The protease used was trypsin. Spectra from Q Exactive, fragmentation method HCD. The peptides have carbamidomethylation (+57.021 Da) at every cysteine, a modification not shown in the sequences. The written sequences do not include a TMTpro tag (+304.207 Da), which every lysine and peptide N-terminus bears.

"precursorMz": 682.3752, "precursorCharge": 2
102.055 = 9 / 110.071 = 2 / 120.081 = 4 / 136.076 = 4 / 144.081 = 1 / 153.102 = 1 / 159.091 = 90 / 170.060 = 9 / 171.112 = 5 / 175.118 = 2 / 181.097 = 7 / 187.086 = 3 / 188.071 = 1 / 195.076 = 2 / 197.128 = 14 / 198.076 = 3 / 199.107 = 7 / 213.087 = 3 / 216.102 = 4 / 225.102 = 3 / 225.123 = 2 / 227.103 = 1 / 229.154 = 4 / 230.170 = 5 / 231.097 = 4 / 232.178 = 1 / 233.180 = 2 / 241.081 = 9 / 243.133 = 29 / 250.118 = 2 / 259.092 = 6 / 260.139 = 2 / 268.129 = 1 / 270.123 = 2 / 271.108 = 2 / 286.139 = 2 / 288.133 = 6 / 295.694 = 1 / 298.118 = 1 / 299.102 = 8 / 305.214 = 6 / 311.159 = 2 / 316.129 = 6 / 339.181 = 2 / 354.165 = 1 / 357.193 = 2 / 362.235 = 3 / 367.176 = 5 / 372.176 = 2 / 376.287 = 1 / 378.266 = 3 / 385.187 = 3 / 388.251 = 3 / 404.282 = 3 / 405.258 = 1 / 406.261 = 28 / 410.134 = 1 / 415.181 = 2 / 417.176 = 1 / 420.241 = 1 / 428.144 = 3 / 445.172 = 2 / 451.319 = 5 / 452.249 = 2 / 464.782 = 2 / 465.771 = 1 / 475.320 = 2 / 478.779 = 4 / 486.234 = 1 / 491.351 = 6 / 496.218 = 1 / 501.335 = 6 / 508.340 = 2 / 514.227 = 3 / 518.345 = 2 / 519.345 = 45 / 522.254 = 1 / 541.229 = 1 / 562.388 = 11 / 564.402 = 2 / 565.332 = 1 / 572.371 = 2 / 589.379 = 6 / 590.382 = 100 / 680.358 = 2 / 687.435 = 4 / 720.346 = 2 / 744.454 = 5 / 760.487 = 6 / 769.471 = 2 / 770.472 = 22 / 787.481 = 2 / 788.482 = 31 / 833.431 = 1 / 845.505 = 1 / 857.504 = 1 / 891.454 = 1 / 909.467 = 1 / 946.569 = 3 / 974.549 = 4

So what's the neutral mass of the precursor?
The calculation (m/z − 1.00728) × 2 returns 1362.736 Da.

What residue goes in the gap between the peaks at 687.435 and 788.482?
A residue mass of 101.048, that of threonine (T), matches the observed gap of 101.047.

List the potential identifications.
{"TLAPTWEEL": "98%"}

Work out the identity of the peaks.
102.055 (imm E); 159.091 (imm W); 171.112 (internal PT-CO); 181.097 (internal PT-H2O); 199.107 (internal PT); 231.097 (internal EE-CO); 241.081 (internal EE-H2O); 243.133 (y2-H2O); 259.092 (internal EE); 260.139 (internal TW-CO); 270.123 (internal TW-H2O); 288.133 (internal TW); 298.118 (internal WE-H2O); 305.214 (whole tag); 316.129 (internal WE); 367.176 (internal PTW-H2O); 372.176 (y3-H2O); 378.266 (a1); 385.187 (internal PTW); 406.261 (b1); 417.176 (internal TWE); 445.172 (internal WEE); 491.351 (a2); 501.335 (b2-H2O); 514.227 (internal PTWE); 519.345 (b2); 562.388 (a3); 572.371 (b3-H2O); 590.382 (b3); 687.435 (b4); 760.487 (a5); 770.472 (b5-H2O); 788.482 (b5)